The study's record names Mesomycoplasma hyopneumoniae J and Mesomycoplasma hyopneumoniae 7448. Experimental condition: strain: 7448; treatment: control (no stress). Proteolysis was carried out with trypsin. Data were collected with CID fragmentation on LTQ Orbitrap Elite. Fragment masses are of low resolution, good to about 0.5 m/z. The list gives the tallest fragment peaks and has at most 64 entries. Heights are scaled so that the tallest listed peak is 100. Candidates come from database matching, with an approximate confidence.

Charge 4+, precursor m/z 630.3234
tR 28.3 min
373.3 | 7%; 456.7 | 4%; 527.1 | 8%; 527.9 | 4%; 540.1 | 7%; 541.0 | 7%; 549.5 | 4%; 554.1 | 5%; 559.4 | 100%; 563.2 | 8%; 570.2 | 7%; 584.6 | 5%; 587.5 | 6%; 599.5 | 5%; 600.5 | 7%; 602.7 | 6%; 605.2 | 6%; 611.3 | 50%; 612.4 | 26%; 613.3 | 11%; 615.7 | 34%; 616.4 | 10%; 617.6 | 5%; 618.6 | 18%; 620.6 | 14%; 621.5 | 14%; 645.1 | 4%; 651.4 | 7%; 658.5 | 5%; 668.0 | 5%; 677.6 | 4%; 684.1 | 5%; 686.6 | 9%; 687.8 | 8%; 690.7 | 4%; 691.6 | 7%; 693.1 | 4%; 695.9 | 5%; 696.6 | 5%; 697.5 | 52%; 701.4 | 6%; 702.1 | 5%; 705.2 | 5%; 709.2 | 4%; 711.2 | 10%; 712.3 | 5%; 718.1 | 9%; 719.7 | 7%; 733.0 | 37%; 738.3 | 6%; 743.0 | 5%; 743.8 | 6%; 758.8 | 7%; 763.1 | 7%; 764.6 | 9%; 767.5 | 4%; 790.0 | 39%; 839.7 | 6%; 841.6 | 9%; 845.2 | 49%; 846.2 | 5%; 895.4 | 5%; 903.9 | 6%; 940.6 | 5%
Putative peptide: VKLSNGIEVNAYIPGEGHNLQEH
Estimated confidence: 0.90
Precursor mass error: +1.3 ppm; Backbone bonds with an ion: 7 of 22; Source protein: Small ribosomal subunit protein uS12 (rpsL, Q4AAQ4); Residues: 68-90; Neutral mass: 2517.264 Da; Peptide ends: one end was not made by the enzyme
Peak labels: y10++ 559.4, y11++ 615.7, y12++ 697.5, y13++ 733.0, y14++ 790.0, y21+++ 764.6, b8 841.6, b9 940.6